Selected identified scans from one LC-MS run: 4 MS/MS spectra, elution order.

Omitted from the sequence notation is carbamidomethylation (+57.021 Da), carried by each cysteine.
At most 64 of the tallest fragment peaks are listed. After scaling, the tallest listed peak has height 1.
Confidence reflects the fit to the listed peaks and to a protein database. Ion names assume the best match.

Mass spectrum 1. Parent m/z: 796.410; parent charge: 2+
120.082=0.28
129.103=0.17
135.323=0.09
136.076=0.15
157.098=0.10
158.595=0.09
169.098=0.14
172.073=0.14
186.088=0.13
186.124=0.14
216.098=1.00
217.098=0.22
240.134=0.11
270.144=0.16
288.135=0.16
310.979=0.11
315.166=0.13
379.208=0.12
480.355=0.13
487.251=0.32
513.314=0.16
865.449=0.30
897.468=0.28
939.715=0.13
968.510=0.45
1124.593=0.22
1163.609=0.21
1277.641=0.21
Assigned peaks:
487.25 y(6)
865.45 y(10)
1163.61 y(14)
1277.64 y(15)
216.10 b(2)
315.17 b(3)
968.51 b(11)
129.10 int(VG-CO)
157.10 int(VG)
186.09 int(GGA)
379.21 int(ALGH)
217.10 b(2) iso1
Putative peptide: TNVNGGAIALGHPVGASG
Confidence in the match: 0.85
Alternatives: -
Bond coverage: 6 of 17
Order not shown by the fragments: T1-N2, G5-I8, A9-G11, P13-G18

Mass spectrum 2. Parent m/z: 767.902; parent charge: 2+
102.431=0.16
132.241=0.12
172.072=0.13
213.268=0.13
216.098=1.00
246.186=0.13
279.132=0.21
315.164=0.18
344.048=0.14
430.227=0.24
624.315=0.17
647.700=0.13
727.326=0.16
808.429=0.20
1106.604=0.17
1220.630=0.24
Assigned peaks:
430.23 y(5)
624.32 y(7)
808.43 y(9)
1106.60 y(13)
1220.63 y(14)
216.10 b(2)
315.16 b(3)
172.07 int(NG)
Putative peptide: TNVNGGAIALGHPVGAS
Confidence in the match: 0.90
Alternatives: -
Bond coverage: 6 of 16
Order not shown by the fragments: T1-N2, G5-I8, A9-L10, G11-H12, P13-S17

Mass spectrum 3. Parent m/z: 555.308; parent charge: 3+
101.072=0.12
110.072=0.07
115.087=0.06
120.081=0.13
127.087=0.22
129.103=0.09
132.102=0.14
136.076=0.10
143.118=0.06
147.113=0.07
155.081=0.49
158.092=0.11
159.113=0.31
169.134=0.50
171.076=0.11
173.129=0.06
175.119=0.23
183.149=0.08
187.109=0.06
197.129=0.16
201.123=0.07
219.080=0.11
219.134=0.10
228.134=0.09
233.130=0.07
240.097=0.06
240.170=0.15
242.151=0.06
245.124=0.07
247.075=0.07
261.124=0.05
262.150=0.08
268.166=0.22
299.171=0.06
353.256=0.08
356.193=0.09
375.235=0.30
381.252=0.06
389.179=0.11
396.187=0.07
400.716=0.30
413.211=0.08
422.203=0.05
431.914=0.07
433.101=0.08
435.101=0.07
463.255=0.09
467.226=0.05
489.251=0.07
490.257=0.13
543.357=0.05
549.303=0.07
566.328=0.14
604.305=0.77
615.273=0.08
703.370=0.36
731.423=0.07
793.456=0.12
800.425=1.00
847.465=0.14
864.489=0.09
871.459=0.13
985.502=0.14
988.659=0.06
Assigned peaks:
175.12 y(1)
262.15 y(2)
375.24 y(3)
490.26 y(4)
604.31 y(5)
703.37 y(6)
800.43 y(7)
400.72 y(7)(2+)
871.46 y(8)
985.50 y(9)
155.08 b(2)
268.17 b(3)
381.25 b(4)
566.33 b(6)
793.46 b(8)
864.49 b(9)
158.09 y(1)-NH3
245.12 y(2)-NH3
847.47 b(9)-NH3
127.09 a(2)
240.17 a(3)
353.26 a(4)
549.30 p-H2O(3+)
169.13 int(PV-CO)
173.13 int(LS-CO)
197.13 int(PV)
201.12 int(LS)
228.13 int(LN)
242.15 int(IQ)
299.17 int(IQG)
356.19 int(GLNA)
413.21 int(QGLN)
101.07 Q immonium
Putative peptide: GPIIQGLNAPVNDLSR
Confidence in the match: 0.99
Alternatives: -
Bond coverage: 13 of 15
Order not shown by the fragments: G1-P2, Q5-G6

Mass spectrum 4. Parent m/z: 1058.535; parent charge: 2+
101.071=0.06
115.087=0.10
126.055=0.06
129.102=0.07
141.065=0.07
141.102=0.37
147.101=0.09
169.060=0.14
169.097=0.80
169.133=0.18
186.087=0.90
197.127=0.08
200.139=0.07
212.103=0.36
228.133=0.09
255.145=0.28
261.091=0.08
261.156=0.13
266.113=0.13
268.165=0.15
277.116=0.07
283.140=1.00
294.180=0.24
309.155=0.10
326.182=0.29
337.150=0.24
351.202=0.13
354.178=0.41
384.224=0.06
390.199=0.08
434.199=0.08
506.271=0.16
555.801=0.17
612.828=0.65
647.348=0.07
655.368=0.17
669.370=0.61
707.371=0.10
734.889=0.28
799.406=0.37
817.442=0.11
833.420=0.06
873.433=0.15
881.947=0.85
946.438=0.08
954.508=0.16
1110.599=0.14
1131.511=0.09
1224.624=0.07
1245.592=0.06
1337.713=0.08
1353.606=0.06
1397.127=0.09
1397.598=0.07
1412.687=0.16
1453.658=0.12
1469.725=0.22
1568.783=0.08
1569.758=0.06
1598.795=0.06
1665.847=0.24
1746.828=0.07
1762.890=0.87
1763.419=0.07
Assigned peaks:
946.44 y(8)
1131.51 y(10)
1412.69 y(13)
1469.73 y(14)
1568.78 y(15)
1665.85 y(16)
833.42 y(16)(2+)
1762.89 y(17)
881.95 y(17)(2+)
186.09 b(2)
283.14 b(3)
354.18 b(4)
647.35 b(7)
277.12 y(2)-H2O
873.43 y(17)-NH3(2+)
169.06 b(2)-NH3
266.11 b(3)-NH3
337.15 b(4)-NH3
434.20 b(5)-NH3
255.15 a(3)
326.18 a(4)
141.10 int(PA-CO)
169.10 int(PA)
169.13 int(PV-CO)
197.13 int(PV)
200.14 int(NI-CO)
212.10 int(NP)
228.13 int(NI)
261.09 int(ME)
294.18 int(PPV)
351.20 int(PPVG)
384.22 int(GVNI)
101.07 Q immonium
Putative peptide: ANPAPPVGPALGQHGVNIMEF
Confidence in the match: 0.90
Alternatives: -
Bond coverage: 9 of 20
Order not shown by the fragments: A1-N2, P9-L11, G12-Q13, H14-F21

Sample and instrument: The protease here was trypsin. Recorded with HCD fragmentation (instrument: Q Exactive HF).